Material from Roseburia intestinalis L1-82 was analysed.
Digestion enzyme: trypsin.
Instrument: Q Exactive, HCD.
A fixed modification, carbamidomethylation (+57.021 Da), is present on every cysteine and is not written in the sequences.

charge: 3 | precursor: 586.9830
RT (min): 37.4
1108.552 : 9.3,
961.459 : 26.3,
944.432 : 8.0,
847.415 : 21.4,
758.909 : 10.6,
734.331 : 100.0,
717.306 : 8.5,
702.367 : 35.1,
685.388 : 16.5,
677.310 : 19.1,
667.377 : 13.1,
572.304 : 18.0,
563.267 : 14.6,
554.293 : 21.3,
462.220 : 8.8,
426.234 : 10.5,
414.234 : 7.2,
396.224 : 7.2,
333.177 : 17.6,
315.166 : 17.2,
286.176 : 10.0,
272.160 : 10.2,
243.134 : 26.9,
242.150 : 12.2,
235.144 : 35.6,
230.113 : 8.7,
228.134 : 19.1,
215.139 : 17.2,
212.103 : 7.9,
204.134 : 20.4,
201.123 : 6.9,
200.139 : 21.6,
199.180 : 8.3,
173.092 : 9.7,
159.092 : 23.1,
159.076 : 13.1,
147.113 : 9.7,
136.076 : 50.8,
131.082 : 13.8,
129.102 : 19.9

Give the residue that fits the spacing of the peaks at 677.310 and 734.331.
Subtraction gives 57.021, which matches the residue mass of glycine (G) (57.021).

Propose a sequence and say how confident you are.
1) SAIQTALINIGNTEEGK: very high, 99%

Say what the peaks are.
734.33: y7
961.46: y9
200.14: IN-CO internal
847.42: y8
554.29: b6-H2O
204.13: y2
129.10: y1-H2O
677.31: y6
228.13: IN internal
572.30: b6
333.18: y3
315.17: y3-H2O
685.39: b7
563.27: y5
131.08: a2
159.08: b2
667.38: b7-H2O
242.15: IQ internal
272.16: b3
286.18: TAL internal
147.11: y1
173.09: TA internal
462.22: y4
230.11: QT internal
717.31: y7-NH3
944.43: y9-NH3
212.10: QT-H2O internal
414.23: AIQT internal

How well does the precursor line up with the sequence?
+6.4 ppm, based on a calculated m/z of 586.9793.

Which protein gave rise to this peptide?
Phosphate/phosphite/phosphonate ABC transporter, periplasmic binding protein (phnD, C7G5W6), residues 331 to 347; number of other genes with the same peptide: 1.